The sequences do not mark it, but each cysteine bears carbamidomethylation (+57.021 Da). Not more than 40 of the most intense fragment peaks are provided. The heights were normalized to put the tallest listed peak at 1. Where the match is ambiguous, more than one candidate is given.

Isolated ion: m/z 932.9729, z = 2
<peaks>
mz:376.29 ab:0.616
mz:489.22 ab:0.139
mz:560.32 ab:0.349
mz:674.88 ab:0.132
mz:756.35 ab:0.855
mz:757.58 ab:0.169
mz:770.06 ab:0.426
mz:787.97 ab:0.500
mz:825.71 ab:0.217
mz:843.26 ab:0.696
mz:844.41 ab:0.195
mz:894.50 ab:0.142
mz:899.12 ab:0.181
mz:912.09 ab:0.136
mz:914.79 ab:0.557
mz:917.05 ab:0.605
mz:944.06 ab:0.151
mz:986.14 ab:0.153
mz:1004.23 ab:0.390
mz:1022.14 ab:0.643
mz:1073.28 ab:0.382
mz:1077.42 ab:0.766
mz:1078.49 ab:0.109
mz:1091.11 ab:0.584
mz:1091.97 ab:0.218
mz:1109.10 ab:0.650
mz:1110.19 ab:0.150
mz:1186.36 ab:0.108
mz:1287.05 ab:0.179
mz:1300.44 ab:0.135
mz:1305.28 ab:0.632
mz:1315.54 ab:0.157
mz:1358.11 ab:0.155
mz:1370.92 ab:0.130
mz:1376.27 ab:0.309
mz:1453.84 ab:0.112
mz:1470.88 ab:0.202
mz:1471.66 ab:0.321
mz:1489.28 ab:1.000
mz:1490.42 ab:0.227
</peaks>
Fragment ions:
* 489.22 = y_4
* 756.35 = y_7 +PVA
* 843.26 = y_8 +S
* 1077.42 = y_10 +FS
* 825.71 = y_15^2+
* 674.88 = b_6
* 787.97 = b_7 +L
* 1022.14 = b_9 +FS
* 1109.10 = b_10 +S
* 1376.27 = b_13 +PVA
* 1489.28 = b_14 +I
* 912.09 = y_9-H2O
* 770.06 = b_7-H2O
* 917.05 = b_8-H2O
* 1004.23 = b_9-H2O
* 1091.11 = b_10-H2O
* 1305.28 = y_12 or b_12
* 844.41 = y_8 iso1
* 1078.49 = y_10 iso1
* 1091.97 = b_10-H2O iso1
* 1110.19 = b_10 iso1
* 1490.42 = b_14 iso1
Top candidate: TIEESDLFSSPVAINSR (confident, 99%)
Elemental formula: C80H129N21O30
Calculated monoisotopic mass: 1863.9214 Da
Cleavages seen: 7 of 16
Protein: Phosphoserine aminotransferase (serC, A0A2T5IN74)
Location: 275-291

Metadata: The sample comes from Trichococcus patagoniensis. The peptides come from proteins digested with trypsin. Peptides were fragmented with CID and the spectra were recorded on LTQ Orbitrap. Fragment m/z values are accurate only to about 0.5.